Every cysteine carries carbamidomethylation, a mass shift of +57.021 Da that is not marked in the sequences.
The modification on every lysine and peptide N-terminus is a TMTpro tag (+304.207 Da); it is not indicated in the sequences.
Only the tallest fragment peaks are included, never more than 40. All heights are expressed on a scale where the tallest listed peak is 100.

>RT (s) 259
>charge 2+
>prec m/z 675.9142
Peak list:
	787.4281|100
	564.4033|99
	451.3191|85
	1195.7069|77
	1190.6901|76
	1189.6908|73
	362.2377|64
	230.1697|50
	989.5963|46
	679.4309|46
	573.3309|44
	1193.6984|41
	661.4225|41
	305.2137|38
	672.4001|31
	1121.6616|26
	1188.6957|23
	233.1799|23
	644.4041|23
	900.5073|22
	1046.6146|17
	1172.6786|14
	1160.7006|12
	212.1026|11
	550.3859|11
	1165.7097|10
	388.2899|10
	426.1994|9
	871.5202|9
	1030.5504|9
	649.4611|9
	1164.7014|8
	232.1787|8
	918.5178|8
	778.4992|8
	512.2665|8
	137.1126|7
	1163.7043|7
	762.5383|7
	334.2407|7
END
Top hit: GPNVDLK (confident)
Modified residues: only the fixed ones
Calculated monoisotopic mass: 1349.8164 Da
Precursor mass error: -1.9 ppm
Share of listed intensity explained: 55%
Bonds covered: 5 of 6
Taxon: Homo sapiens
Residues whose order the peaks leave open: P2-N3
Peak annotations:
451.3191 y1
564.4033 y2
679.4309 y3
778.4992 y4
989.5963 y6
362.2377 b1
573.3309 b3
672.4001 b4
787.4281 b5
900.5073 b6
661.4225 y3-H2O
334.2407 a1
644.4041 a4
212.1026 internal-PN
426.1994 internal-PNVD
305.2137 tag ion

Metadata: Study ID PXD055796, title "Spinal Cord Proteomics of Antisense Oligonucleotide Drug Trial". Sample origin: Homo sapiens. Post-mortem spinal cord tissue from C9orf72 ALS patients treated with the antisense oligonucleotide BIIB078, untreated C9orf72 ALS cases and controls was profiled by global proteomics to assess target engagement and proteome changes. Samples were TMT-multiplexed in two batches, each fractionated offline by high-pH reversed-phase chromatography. Sample details: run type: fraction series; material: spinal cord tissue; extract: high-pH reversed-phase peptide fraction; fraction: 86. Digest: trypsin. Precursors were fragmented using HCD; instrument: Orbitrap Astral.